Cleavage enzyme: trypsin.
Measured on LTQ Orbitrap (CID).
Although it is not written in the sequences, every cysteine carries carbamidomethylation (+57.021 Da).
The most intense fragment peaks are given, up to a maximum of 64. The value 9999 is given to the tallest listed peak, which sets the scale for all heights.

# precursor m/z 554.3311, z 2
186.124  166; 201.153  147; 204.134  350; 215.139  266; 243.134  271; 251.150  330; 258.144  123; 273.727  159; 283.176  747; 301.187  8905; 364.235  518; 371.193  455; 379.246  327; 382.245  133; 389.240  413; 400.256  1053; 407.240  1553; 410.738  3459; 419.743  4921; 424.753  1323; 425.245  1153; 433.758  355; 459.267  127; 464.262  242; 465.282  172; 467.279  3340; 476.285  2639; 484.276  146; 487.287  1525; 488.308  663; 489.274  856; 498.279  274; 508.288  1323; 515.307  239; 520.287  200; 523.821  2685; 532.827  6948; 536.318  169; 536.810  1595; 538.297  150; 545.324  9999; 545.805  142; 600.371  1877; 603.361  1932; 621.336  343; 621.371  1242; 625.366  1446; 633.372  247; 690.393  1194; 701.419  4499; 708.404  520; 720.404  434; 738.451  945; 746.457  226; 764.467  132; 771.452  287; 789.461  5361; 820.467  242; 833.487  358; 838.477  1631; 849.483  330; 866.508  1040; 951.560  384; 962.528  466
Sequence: GVLHGVEVAVK
Chance of being right: 0.98
Also possible: none close
Formula: C50H86N14O14
Error: +2.6 ppm
Share of listed intensity explained: 39%
Bonds covered: 5 of 10
Precursor neutral mass: 1106.648 Da
Order not fixed by the main ion series: G1-V2, E7-K11
Fragment matches: 379.246 = a4, 407.240 = b4, 410.738 = y8-H2O++, 419.743 = y8++, 464.262 = b5, 467.279 = y9-H2O++, 476.285 = y9++, 545.324 = y5, 701.419 = y7, 820.467 = y8-H2O, 838.477 = y8, 951.560 = y9